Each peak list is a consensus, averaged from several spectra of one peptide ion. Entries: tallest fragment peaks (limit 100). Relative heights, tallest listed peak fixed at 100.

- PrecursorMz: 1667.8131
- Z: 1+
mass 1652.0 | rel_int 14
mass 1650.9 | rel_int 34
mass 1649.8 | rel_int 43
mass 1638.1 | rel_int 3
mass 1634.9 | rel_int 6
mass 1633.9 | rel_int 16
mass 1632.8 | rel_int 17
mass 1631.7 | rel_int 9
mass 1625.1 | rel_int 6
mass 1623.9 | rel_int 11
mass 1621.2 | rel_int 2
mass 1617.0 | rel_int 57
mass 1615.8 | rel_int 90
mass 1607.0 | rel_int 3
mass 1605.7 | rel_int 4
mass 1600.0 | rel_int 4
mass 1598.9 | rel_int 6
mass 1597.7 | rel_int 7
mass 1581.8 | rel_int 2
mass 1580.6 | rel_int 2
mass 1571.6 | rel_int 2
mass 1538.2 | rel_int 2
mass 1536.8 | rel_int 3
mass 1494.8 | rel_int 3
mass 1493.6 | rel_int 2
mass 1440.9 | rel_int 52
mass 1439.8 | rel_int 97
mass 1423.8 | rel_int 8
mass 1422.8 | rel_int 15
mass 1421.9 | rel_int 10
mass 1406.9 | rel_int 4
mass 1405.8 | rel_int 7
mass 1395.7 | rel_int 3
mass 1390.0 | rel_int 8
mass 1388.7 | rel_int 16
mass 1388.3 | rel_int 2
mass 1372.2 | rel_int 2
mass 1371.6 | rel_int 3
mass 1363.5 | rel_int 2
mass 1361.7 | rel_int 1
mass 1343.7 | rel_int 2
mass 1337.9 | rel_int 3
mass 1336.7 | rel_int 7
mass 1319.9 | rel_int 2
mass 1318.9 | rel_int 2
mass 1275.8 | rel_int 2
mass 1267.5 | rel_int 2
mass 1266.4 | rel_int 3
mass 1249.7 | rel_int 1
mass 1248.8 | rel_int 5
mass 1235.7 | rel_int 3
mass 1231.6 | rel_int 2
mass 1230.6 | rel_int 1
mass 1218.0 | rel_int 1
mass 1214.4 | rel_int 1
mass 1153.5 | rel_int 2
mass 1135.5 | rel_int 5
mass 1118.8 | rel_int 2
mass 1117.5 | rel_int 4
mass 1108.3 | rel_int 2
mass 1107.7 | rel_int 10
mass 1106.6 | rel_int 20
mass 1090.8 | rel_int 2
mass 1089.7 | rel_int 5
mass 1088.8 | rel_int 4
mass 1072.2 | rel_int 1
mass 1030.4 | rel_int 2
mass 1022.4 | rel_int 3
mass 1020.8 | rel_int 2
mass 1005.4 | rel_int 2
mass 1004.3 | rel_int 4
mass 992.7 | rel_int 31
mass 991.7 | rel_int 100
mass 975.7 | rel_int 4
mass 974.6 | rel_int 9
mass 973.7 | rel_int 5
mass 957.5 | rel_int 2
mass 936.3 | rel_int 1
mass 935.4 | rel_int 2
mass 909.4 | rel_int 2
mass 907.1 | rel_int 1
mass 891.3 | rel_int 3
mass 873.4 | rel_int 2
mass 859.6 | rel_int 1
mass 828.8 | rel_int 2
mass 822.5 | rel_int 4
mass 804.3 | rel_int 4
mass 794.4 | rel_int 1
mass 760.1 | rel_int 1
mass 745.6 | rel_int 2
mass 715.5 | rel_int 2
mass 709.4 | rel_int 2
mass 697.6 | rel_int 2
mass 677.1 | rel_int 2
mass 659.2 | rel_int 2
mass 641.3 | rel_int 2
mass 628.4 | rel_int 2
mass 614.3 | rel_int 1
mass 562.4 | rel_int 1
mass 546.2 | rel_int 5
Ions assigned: 991.7 [y8] | 1106.6 [y9 +D] | 1439.8 [y12 +CTE] | 974.6 [y8-17] | 1421.9 [y12-18] | 1422.8 [y12-17] | 1649.8 [p-18] | 975.7 [y8-17 isotope] | 992.7 [y8 isotope] | 1107.7 [y9 isotope] | 1423.8 [y12-17 isotope] | 1440.9 [y12 isotope]
Matches: {"MPCTEDYLSLILNR": "99%"}
Share of listed intensity explained: 45%
Source protein: Albumin (ALB, P02769)

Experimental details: Sample source (organism): Bos taurus. Fragmentation was carried out by CID. Fragment masses are of low resolution, good to about 0.5 m/z.